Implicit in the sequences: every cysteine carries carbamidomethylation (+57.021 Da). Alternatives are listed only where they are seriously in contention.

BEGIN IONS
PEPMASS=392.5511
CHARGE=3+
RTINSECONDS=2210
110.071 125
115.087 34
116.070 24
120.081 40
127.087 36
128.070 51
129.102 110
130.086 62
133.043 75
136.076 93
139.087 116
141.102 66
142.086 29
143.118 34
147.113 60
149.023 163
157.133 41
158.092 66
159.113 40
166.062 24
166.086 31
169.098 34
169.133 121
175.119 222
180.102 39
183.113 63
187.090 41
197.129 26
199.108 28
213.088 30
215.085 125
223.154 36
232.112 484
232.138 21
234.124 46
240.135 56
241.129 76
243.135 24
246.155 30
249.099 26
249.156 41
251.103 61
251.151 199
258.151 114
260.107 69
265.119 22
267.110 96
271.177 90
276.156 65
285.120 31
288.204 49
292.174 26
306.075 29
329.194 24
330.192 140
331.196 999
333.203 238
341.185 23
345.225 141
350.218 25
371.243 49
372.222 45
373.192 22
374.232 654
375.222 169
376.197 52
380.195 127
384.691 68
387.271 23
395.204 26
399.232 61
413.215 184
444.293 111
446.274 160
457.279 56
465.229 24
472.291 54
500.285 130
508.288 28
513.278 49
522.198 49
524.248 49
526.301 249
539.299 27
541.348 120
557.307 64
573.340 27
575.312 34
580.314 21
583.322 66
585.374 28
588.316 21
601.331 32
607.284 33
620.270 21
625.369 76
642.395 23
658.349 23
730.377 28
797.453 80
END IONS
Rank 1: TRIETETGIR (confidence 90%)
Modified residues: none
Formula: C48H86N16O18
Monoisotopic mass: 1174.6306 Da
Precursor mass error: +0.7 ppm
Explained intensity: 15%
Cleavages seen: 7 of 9
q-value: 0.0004
Measured neutral mass: 1174.631 Da
Order not shown by the fragments: T1-I3
Peak assignments: 158.092 y1-NH3, 175.119 y1, 241.129 b2-NH3, 271.177 y2-NH3, 288.204 y2, 345.225 y3, 371.243 b3, 446.274 y4, 472.291 a4, 500.285 b4, 557.307 y5-H2O, 573.340 a5, 575.312 y5, 583.322 b5-H2O, 601.331 b5, 658.349 y6-H2O, 730.377 b6
Probable co-eluting peptide: AATPGVIR/2 at m/z 392.74, with 341.185 b4, 387.271 y3, 444.293 y4, 541.348 y5, 642.395 y6

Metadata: Derived from Mycobacterium tuberculosis H37Rv. Enzymatic digestion was performed using trypsin. Note that the instrument was Orbitrap Eclipse.